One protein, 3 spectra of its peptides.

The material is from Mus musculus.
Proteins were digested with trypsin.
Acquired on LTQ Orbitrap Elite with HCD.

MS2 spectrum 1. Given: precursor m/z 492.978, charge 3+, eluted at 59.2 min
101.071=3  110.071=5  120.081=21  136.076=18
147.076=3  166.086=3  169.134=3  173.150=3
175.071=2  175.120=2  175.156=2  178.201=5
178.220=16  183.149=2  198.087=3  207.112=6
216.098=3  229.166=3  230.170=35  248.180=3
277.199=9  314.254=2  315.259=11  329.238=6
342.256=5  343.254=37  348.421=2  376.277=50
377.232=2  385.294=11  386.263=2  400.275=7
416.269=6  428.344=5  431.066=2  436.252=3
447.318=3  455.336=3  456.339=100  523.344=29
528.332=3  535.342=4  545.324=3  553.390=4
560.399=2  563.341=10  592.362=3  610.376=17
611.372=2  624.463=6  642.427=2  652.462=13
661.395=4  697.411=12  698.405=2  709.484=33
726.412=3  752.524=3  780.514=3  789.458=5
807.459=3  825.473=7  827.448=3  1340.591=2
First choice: [TMT6plex]-ILPVGASSFK[TMT6plex], near certain
Fragment annotation: y1 (376.277), y2 (523.344), y3 (610.376), y4 (697.411), y6 (825.473), b1 (343.254), b2 (456.339), b3 (553.390), b4 (652.462), b5 (709.484), b6 (780.514), y3-H2O (592.362), y6-H2O (807.459), a1 (315.259), a2 (428.344), a4 (624.463), a6 (752.524), SS-CO internal (147.076), SS internal (175.071), GAS-H2O internal (198.087), GAS internal (216.098), immonium F (120.081), cleaved tag (230.170)

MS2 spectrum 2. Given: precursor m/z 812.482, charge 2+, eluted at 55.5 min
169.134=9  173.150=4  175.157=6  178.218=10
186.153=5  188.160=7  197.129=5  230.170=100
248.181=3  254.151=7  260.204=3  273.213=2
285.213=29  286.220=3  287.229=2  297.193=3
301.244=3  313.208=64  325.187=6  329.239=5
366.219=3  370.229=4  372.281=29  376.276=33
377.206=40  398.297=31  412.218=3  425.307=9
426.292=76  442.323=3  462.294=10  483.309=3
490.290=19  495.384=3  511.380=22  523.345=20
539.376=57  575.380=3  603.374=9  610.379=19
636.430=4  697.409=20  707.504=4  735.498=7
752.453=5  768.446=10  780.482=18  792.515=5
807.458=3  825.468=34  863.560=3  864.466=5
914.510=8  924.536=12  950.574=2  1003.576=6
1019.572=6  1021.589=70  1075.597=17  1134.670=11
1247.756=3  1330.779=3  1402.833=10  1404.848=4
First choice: [TMT6plex]-M[Oxidation]ILPVGASSFK[TMT6plex], near certain
Fragment annotation: y1 (376.276), y2 (523.345), y3 (610.379), y4 (697.409), y5 (768.446), y6 (825.468), y7 (924.536), y8 (1021.589), y9 (1134.670), y10 (1247.756), b1 (377.206), b2 (490.290), b3 (603.374), y6-H2O (807.458), y8-H2O (1003.576), b2-CH4SO (426.292), b3-CH4SO (539.376), b4-CH4SO (636.430), b5-CH4SO (735.498), b6-CH4SO (792.515), b7-CH4SO (863.560), a2 (462.294), a3 (575.380), p-CH4SO++ (780.482), PVG internal (254.151), PVGA internal (325.187), PVGAS internal (412.218), cleaved tag (230.170)

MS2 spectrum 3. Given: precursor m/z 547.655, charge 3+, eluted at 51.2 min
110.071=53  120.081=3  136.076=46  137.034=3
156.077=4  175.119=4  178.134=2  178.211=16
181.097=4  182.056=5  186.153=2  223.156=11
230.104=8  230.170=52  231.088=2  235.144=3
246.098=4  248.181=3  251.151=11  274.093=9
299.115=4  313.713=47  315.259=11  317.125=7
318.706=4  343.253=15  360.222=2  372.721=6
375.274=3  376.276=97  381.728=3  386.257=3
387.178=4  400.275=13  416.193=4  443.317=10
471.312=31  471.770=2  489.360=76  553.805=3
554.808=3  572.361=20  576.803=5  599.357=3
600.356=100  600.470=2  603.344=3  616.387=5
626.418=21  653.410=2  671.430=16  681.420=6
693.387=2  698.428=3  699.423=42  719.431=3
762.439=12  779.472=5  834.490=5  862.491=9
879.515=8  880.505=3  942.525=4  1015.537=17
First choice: [TMT6plex]-IGAEVYH[Oxidation]HLK[TMT6plex], very likely
Fragment annotation: y1 (376.276), y2 (489.360), y3 (626.418), y3++ (313.713), y4 (779.472), y5++ (471.770), b1 (343.253), b2 (400.275), b3 (471.312), b4 (600.356), b5 (699.423), b6 (862.491), b7 (1015.537), b8++ (576.803), y4-NH3 (762.439), y4-NH3++ (381.728), a1 (315.259), a3 (443.317), a4 (572.361), a5 (671.430), a6 (834.490), HL-CO internal (223.156), HL internal (251.151), YH[Oxidation] internal (317.125), VYH[Oxidation] internal (416.193), immonium H (110.071), immonium Y (136.076), cleaved tag (230.170)

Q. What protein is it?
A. Beta-enolase (Eno3, P21550).

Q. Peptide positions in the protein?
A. MILPVGASSFK (169-179), ILPVGASSFK (170-179), IGAEVYHHLK (184-193).

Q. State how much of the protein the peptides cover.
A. Together they cover 21 out of 434 residues (5%).